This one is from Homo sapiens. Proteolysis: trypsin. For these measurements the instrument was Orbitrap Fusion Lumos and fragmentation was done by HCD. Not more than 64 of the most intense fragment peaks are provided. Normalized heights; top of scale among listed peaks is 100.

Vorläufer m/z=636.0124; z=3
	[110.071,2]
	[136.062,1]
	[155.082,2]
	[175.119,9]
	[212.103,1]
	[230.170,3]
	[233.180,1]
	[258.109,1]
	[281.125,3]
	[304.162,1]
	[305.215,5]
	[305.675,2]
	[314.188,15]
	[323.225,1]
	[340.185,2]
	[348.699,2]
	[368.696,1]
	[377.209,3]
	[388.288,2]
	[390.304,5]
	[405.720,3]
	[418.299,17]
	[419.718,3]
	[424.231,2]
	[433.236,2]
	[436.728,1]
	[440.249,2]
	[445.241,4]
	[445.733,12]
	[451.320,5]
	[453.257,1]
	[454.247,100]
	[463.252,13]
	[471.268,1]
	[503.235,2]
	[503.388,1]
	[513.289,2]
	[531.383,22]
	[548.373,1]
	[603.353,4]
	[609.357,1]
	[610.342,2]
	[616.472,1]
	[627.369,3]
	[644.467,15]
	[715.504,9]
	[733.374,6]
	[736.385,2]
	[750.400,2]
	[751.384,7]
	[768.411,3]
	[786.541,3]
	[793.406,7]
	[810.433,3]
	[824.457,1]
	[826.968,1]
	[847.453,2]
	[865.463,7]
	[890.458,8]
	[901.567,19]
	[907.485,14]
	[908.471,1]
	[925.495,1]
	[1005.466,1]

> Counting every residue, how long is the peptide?
15 residues in total.

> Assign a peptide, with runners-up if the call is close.
[TMTpro]-LLLAADPGGS[Phospho]PAQRR
Confidence: 0.99

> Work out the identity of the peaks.
y9-H3PO4²⁺ (454.247), b2 (531.383), b6 (901.567), b1 (418.299), b3 (644.467), y5²⁺ (314.188), y9-H3PO4 (907.485), b4 (715.504), y1 (175.119), cleaved tag (305.215), a1 (390.304), precursor-H3PO4³⁺ (603.353), y8-H3PO4²⁺ (405.720), y7-H3PO4²⁺ (377.209), b5 (786.541), y8-H3PO4 (810.433), y5 (627.369), y5-NH3 (610.342), y9²⁺ (503.235), y6-H3PO4²⁺ (348.699), y5-NH3²⁺ (305.675), y4-NH3 (513.289), PG internal (155.082), PAQR internal (453.257), a3 (616.472), a2 (503.388), PGG internal (212.103), y9 (1005.466), AAD internal (258.109)

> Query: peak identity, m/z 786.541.
That's b5 at m/z 786.541, in other words the first 5 residues (LLLAA), charge 1+.

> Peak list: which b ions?
b1, b2, b3, b4, b5 and b6.